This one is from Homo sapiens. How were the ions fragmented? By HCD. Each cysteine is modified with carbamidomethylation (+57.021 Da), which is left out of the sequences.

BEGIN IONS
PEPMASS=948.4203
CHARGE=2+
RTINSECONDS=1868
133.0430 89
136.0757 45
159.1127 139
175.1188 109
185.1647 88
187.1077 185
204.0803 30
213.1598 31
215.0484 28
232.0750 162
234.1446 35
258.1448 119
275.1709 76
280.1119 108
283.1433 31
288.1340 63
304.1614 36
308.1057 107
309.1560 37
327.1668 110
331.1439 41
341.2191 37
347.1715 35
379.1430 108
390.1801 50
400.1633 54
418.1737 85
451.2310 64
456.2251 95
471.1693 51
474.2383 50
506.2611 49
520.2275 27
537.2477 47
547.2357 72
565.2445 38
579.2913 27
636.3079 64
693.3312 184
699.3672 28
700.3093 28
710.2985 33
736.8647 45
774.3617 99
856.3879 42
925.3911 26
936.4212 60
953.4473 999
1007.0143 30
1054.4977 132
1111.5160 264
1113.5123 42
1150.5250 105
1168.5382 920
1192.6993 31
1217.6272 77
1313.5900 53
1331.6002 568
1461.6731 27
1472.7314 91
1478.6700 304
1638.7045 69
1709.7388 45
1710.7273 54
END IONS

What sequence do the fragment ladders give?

Given a precursor m/z of 948.4203 and a charge of 2+, the neutral mass equals 1894.826 Da.

y-ion series, C-terminus onward, starting at 19.018 (water plus a proton):
y1 175.1188: +156.1010 = R
y2 304.1614: +129.0426 = E
y3 451.2310: +147.0696 = F
y4 579.2913: +128.0603 = Q
y5 636.3079: +57.0166 = G
y6 693.3312: +57.0233 = G
y7 856.3879: +163.0567 = Y
y8 953.4473: +97.0594 = P
y9 1054.4977: +101.0504 = T
y10 1111.5160: +57.0183 = G
y11 1168.5382: +57.0222 = G
y12 1331.6002: +163.0620 = Y
y13 1478.6700: +147.0698 = F
y14 1638.7045: +160.0345 = C(+57.02)
y15 1709.7388: +71.0343 = A
From the final y ion to the full peptide (MH+): 186.09 = possibly W, or S + V

b ladder (N-terminus first), start = proton (1.007):
b2 187.1077: +186.1004 = possibly S + V
b3 258.1448: +71.0371 = A
b4 418.1737: +160.0289 = C(+57.02)
b5 565.2445: +147.0708 = F

Partial sequence: <186.1004>ACFYGGTPYGGQFER.

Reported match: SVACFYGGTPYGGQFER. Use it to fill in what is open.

Gap 186.1004 -> SV (186.100)
Calculated mass 1894.831 Da; observed 1894.826 Da.

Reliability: 0.99
Fragment matches:
| m/z | ion |
|---|---|
| 953.4473 | y(8) |
| 1168.5382 | y(11) |
| 1331.6002 | y(12) |
| 1478.6700 | y(13) |
| 1111.5160 | y(10) |
| 187.1077 | b(2) |
| 693.3312 | y(6) |
| 232.0750 | internal AC |
| 159.1127 | a(2) |
| 1054.4977 | y(9) |
| 258.1448 | b(3) |
| 175.1188 | y(1) |
| 379.1430 | internal ACF |
| 280.1119 | internal CF-28 |
| 308.1057 | internal CF |
| 1150.5250 | y(11)-18 |
| 133.0430 | immonium C(cam) |
| 418.1737 | b(4) |
| 547.2357 | b(5)-18 |
| 1638.7045 | y(14) |
| 451.2310 | y(3) |
| 636.3079 | y(5) |
| 936.4212 | y(8)-17 |
| 400.1633 | b(4)-18 |
| 1313.5900 | y(12)-18 |
| 471.1693 | internal CFY |
| 390.1801 | a(4) |
| 537.2477 | a(5) |
| 136.0757 | immonium Y |
| 1709.7388 | y(15) |
| 856.3879 | y(7) |
| 331.1439 | internal VAC |
| 565.2445 | b(5) |
| 304.1614 | y(2) |
| 710.2985 | b(6)-18 |
| 204.0803 | internal AC-28 |
| 579.2913 | y(4) |
| 925.3911 | b(9)-18 |